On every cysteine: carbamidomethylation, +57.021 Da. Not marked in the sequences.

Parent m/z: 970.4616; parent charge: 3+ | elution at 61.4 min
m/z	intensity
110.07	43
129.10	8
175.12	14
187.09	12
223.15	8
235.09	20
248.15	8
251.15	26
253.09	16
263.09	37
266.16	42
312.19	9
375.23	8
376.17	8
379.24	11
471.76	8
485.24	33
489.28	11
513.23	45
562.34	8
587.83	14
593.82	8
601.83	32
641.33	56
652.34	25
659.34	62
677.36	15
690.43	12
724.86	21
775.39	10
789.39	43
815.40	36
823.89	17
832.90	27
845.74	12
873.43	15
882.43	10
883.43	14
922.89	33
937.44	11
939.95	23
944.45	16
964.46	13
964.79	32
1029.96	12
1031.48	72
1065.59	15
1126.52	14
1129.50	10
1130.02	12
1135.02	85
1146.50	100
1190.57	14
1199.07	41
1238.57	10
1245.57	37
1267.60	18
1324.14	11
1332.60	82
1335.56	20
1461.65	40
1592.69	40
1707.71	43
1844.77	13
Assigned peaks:
y1 +R: 175.12
y3 +SL: 375.23
y4 +N: 489.28
y5 +Y: 652.34
y6 +Y: 815.40
y7 +E: 944.45
y8 +S: 1031.48
y9 +D: 1146.50
y10 +V: 1245.57
y11 +S: 1332.60
y12 +E: 1461.65
y13 +M: 1592.69
y14 +D: 1707.71
y15 +H: 1844.77
y15++: 922.89
y17++ +TL: 1029.96
y19++ +PI: 1135.02
y20++ +K: 1199.07
y21++ +H: 1267.60
y22++ +L: 1324.14
b2 +MM: 263.09
b3 +L: 376.17
b4 +H: 513.23
b5 +K: 641.33
b9: 1065.59
b10++ +H: 601.83
b11++ +D: 659.34
b12++ +M: 724.86
b13++ +E: 789.39
b14++ +S: 832.90
b15++ +V: 882.43
b16++ +D: 939.95
y20-NH3++: 1190.57
b14-H2O++: 823.89
b15-H2O++: 873.43
a2: 235.09
a4: 485.24
prec-H2O+++: 964.46
prec-NH3+++: 964.79
int(LH-CO): 223.15
int(LH): 251.15
int(HD): 253.09
int(HK): 266.16
int(PIT): 312.19
int(LHK): 379.24
int(PITLH): 562.34
int(PITLHD): 677.36
imm H: 110.07
Peptide call: MMLHKPITLHDMESVDSEYYNSLR (confidence 99%)
PTMs: none
Molecular formula: C126H197N33O40S3
Calculated monoisotopic mass: 2908.3558 Da
Mass error: +2.5 ppm
Intensity explained: 89%
Bonds covered: 19 of 23
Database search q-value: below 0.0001
From protein: E3 ubiquitin-protein ligase NEDD4 (NEDD4, P46934)
Residues: 1082-1105
Organism: Homo sapiens

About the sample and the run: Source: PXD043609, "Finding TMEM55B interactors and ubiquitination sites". Sampled organism(s): Homo sapiens. Conditions of this sample: strain: U2OS; material: cells; genotype: overexpression of TMEM55B-GFP; extract: GFP immunoprecipitation, gel bands. Enzyme used for proteolysis: trypsin. Fragmentation: HCD; instrument: Orbitrap Fusion Lumos.